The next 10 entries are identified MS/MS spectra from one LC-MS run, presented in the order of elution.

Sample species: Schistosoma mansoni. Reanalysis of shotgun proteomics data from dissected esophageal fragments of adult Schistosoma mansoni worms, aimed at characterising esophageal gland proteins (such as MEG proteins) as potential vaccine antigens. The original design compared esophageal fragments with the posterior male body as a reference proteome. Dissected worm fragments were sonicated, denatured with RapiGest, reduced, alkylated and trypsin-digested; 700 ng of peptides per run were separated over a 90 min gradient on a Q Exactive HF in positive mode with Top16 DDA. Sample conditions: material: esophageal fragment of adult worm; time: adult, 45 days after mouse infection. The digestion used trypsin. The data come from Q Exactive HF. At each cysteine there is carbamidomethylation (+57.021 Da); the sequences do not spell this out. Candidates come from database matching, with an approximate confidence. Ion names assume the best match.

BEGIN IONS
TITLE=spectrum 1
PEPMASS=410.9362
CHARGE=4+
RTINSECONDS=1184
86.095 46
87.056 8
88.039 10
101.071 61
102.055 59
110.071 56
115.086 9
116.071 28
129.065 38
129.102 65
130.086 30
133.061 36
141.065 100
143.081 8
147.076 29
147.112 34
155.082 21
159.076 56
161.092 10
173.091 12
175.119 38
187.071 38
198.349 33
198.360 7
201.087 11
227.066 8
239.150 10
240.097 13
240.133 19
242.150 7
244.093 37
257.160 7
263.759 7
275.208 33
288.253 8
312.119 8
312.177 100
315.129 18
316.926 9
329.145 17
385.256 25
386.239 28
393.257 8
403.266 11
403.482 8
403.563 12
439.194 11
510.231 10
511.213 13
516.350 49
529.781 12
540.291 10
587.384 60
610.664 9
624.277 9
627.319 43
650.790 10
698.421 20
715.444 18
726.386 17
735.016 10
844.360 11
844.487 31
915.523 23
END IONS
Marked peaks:
* 175.12 = y1
* 312.18 = y2
* 540.29 = y4
* 627.32 = y5
* 726.39 = y6
* 244.09 = b3-H2O
* 147.08 = a2
* 86.10 = immonium L/I
* 87.06 = immonium N
* 88.04 = immonium D
* 102.06 = immonium E
* 110.07 = immonium H
Proposed sequence: SSSTGDNEHVSIDHR
Confidence: fairly confident
Close rivals: none found
Precursor mass error: -1.8 ppm; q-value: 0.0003; Neutral mass: 1639.716 Da

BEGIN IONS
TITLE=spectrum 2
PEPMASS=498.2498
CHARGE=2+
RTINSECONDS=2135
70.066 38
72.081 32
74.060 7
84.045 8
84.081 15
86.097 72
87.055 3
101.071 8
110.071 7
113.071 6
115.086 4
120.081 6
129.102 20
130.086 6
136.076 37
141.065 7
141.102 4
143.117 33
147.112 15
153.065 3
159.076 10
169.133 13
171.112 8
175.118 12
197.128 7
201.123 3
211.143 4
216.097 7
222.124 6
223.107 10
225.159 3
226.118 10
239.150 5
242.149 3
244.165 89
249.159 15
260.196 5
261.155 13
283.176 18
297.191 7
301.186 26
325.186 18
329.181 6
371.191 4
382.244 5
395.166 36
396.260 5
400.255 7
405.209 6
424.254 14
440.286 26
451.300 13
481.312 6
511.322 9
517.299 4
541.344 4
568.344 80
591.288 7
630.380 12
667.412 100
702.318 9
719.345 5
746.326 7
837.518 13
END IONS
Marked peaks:
* 147.11 = y1
* 719.35 = y6
* 405.21 = b3
* 591.29 = b4
* 129.10 = y1-H2O
* 130.09 = y1-NH3
* 702.32 = y6-NH3
* 249.16 = a2
* 84.05 = immonium Q-NH3
* 84.08 = immonium K-NH3
* 86.10 = immonium L/I
* 87.06 = immonium N
* 101.07 = immonium Q
* 136.08 = immonium Y
Proposed sequence: LYQWNGSK
Confidence: confident
Close rivals: none found
Precursor mass error: -2.2 ppm; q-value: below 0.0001; Protein match: Putative gelsolin (A0A3Q0KUI2); Neutral mass: 994.485 Da
Another precursor seems to contribute: GTGIVGAPVPK (2+, m/z 498.30): b2 159.08, b3 216.10, y2 244.17, b4 329.18, y4 440.29, y5 511.32, y6 568.34, y7 667.41, y9 837.52

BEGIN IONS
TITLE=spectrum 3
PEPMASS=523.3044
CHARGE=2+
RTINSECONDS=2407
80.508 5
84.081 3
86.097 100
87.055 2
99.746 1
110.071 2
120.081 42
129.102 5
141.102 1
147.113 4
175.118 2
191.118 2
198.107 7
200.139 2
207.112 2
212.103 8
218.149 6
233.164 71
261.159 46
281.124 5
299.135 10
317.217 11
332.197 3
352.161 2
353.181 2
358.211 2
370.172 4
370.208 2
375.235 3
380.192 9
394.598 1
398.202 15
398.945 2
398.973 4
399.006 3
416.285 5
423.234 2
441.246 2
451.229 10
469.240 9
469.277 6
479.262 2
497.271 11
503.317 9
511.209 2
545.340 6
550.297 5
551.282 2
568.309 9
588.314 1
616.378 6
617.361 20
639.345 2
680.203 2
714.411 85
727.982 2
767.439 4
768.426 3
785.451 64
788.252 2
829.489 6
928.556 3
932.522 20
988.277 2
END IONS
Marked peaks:
* 147.11 = y1
* 218.15 = y2
* 317.22 = y3
* 416.29 = y4
* 503.32 = y5
* 617.36 = y6
* 714.41 = y7
* 785.45 = y8
* 932.52 = y9
* 261.16 = b2
* 332.20 = b3
* 129.10 = y1-H2O
* 200.14 = y2-H2O
* 767.44 = y8-H2O
* 768.43 = y8-NH3
* 233.16 = a2
* 212.10 = int PN
* 281.12 = int PNS-H2O
* 299.14 = int PNS
* 370.17 = int APNS
* 398.20 = int PNSV
* 497.27 = int PNSVV
* 568.31 = int PNSVVA
* 84.08 = immonium K-NH3
* 86.10 = immonium L/I
* 87.06 = immonium N
* 120.08 = immonium F
Proposed sequence: IFAPNSVVAK
Confidence: confident
Close rivals: none found
Precursor mass error: -2.4 ppm; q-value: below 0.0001; Neutral mass: 1044.594 Da
Another precursor seems to contribute: LNNCHVNVAAVISR (3+, m/z 522.94): y1 175.12, y3 375.24, y5 545.34, y6 616.38, y8 829.49, y9 928.56

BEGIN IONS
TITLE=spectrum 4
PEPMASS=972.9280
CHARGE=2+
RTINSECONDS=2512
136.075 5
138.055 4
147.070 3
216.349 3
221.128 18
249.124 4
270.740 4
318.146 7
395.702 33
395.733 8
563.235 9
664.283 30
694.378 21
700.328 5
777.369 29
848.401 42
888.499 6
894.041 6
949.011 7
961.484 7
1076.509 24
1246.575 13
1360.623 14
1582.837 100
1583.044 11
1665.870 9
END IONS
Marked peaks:
* 563.24 = y4
* 664.28 = y5
* 777.37 = y6
* 848.40 = y7
* 961.48 = y8
* 1076.51 = y9
* 249.12 = b2
* 1360.62 = y12-CH4SO
* 318.15 = b3-H2O
* 221.13 = a2
Proposed sequence: TFSANNSM[Oxidation]DIALTNCNR
Confidence: fairly confident
Close rivals: none found
Precursor mass error: -2.6 ppm; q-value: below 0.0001; Neutral mass: 1943.841 Da

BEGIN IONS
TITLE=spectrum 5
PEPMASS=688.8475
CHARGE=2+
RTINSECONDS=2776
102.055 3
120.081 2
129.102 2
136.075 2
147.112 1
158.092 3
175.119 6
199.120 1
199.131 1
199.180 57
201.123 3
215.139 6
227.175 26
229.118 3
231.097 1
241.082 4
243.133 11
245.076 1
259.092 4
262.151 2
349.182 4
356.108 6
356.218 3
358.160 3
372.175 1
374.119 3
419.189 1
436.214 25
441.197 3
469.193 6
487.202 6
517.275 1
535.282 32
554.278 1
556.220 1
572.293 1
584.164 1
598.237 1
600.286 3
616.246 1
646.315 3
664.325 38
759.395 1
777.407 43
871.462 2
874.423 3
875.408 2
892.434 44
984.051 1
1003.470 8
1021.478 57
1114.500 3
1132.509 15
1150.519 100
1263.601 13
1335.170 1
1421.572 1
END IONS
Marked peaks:
* 175.12 = y1
* 262.15 = y2
* 349.18 = y3
* 436.21 = y4
* 535.28 = y5
* 664.33 = y6
* 777.41 = y7
* 892.43 = y8
* 1021.48 = y9
* 1150.52 = y10
* 1263.60 = y11
* 227.18 = b2
* 356.22 = b3
* 600.29 = b5
* 158.09 = y1-NH3
* 419.19 = y4-NH3
* 517.28 = y5-H2O
* 646.32 = y6-H2O
* 759.40 = y7-H2O
* 874.42 = y8-H2O
* 875.41 = y8-NH3
* 1003.47 = y9-H2O
* 1132.51 = y10-H2O
* 199.18 = a2
* 572.29 = a5
* 201.12 = int DL-CO
* 215.14 = int LE-CO
* 229.12 = int DL
* 231.10 = int EE-CO
* 241.08 = int EE-H2O
* 243.13 = int LE
* 245.08 = int ED
* 259.09 = int EE
* 356.11 = int EED-H2O
* 358.16 = int EDL
* 372.18 = int LEE
* 374.12 = int EED
* 487.20 = int LEED
* 102.06 = immonium E
Proposed sequence: LLEEDLEVSSSR
Confidence: confident
Close rivals: none found
Precursor mass error: -1.9 ppm; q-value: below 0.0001; Neutral mass: 1375.680 Da

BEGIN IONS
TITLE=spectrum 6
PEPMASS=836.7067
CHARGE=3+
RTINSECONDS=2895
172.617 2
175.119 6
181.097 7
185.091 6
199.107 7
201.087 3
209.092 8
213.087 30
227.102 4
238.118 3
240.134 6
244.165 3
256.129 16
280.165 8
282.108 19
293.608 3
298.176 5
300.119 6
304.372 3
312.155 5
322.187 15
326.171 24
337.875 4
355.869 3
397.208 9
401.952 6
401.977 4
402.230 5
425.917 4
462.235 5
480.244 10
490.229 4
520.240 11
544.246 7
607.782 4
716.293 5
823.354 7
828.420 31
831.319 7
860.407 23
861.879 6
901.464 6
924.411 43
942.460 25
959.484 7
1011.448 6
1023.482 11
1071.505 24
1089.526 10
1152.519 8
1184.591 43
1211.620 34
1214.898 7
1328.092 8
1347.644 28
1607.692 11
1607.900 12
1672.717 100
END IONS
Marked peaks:
* 823.35 = y6
* 924.41 = y7
* 1023.48 = y8
* 1152.52 = y9
* 227.10 = b2
* 326.17 = b3
* 860.41 = y7-CH4SO
* 959.48 = y8-CH4SO
* 209.09 = b2-H2O
* 520.24 = b5-H2O
* 199.11 = a2
* 298.18 = a3
Proposed sequence: EPVPDLAM[Oxidation]GDDSIEVTDEM[Oxidation]REK
Confidence: fairly confident
Close rivals: none found
Precursor mass error: -2.4 ppm; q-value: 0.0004; Protein match: Putative heat shock protein 70 (Hsp70)-interacting protein (G4VJJ1); Neutral mass: 2507.098 Da

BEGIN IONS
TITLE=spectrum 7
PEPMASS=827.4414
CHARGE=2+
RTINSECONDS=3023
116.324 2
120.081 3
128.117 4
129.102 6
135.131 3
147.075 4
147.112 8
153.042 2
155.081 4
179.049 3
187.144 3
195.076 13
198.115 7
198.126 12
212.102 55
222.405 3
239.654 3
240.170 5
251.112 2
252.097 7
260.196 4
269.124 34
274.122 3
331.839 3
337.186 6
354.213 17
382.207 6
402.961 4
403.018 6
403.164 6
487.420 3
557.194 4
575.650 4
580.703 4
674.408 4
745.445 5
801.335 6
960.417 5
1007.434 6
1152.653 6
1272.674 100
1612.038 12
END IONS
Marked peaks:
* 147.11 = y1
* 260.20 = y2
* 674.41 = y6
* 745.45 = y7
* 1272.67 = y12
* 212.10 = b2
* 269.12 = b3
* 382.21 = b4
* 129.10 = y1-H2O
* 195.08 = b2-NH3
* 251.11 = b3-H2O
* 252.10 = b3-NH3
* 354.21 = a4
* 155.08 = int PG
Proposed sequence: NPGIPSTNQASDVLLK
Confidence: fairly confident
Close rivals: none found
Precursor mass error: -3.1 ppm; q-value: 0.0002; Protein match: U1-type domain-containing protein (A0A5K4F754); Neutral mass: 1652.868 Da

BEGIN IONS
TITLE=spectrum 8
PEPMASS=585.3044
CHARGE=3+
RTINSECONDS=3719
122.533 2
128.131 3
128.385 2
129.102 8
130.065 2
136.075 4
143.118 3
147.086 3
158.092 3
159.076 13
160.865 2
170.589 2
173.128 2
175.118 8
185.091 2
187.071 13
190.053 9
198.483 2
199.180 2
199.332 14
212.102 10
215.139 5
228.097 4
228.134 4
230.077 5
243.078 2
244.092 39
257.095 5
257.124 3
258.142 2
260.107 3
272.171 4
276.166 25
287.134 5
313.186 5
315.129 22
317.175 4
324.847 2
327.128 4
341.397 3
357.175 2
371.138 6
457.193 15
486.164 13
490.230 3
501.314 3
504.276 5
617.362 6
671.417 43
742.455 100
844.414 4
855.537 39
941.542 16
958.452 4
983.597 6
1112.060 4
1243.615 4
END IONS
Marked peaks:
* 175.12 = y1
* 276.17 = y2
* 504.28 = y4
* 617.36 = y5
* 941.54 = y8
* 260.11 = b2
* 158.09 = y1-NH3
Proposed sequence: VCPDNLNPNILLDTR
Confidence: fairly confident
Close rivals: none found
Precursor mass error: +4.8 ppm; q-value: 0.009; Protein match: Leukotriene A4 hydrolase (M01 family) (G4M023); Neutral mass: 1752.891 Da

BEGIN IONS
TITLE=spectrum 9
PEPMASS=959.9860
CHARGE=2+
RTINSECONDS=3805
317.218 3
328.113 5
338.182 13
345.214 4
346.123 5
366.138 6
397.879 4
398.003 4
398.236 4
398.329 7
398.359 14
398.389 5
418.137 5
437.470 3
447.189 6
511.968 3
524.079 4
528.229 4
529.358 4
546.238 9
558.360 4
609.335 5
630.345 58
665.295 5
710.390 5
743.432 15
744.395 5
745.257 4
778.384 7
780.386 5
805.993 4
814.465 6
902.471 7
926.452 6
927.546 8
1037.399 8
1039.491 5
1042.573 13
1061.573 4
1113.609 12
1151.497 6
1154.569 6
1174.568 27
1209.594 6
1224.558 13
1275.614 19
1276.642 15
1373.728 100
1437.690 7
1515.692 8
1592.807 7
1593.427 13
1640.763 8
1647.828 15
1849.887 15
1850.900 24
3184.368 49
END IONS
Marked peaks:
* 345.21 = y3
* 630.35 = y6
* 743.43 = y7
* 814.47 = y8
* 927.55 = y9
* 1042.57 = y10
* 1113.61 = y11
* 1373.73 = y13
* 546.24 = b5
* 528.23 = b5-H2O
* 328.11 = int EDT-H2O
* 346.12 = int EDT
* 447.19 = int PYAD
Proposed sequence: SLEDTPYADLALPTSPTK
Confidence: fairly confident
Close rivals: none found
Precursor mass error: +0.2 ppm; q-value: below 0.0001; Protein match: Sporulation protein rmd5-related (Glucose-induced degradation protein 2) (A0A3Q0KIM3); Neutral mass: 1917.957 Da

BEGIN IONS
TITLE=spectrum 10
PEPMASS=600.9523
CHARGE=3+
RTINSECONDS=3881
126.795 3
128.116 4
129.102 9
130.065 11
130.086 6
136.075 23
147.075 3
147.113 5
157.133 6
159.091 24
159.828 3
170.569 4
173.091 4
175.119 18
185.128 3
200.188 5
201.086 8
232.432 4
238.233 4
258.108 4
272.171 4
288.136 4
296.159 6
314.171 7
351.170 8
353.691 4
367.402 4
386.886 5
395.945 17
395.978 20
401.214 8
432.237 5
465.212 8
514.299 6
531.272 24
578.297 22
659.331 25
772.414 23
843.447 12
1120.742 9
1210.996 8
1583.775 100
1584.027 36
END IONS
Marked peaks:
* 147.11 = y1
* 351.17 = y3
* 465.21 = y4
* 578.30 = y5
* 201.09 = b2
* 314.17 = b3
* 129.10 = y1-H2O
* 130.09 = y1-NH3
* 401.21 = y4-CH4SO
* 514.30 = y5-CH4SO
* 296.16 = b3-H2O
* 173.09 = a2
* 136.08 = immonium Y
Proposed sequence: EAIEYNFDQIINGM[Oxidation]K
Confidence: fairly confident
Close rivals: none found
Precursor mass error: -2.7 ppm; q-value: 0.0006; Protein match: Saposin containing protein (G4LVS4); Neutral mass: 1799.835 Da
Another precursor seems to contribute: LAEMAQEWALQCVPR (3+, m/z 601.29): y1 175.12, b2 185.13, y2 272.17, y4 531.27, y5 659.33, y6 772.41, y7 843.45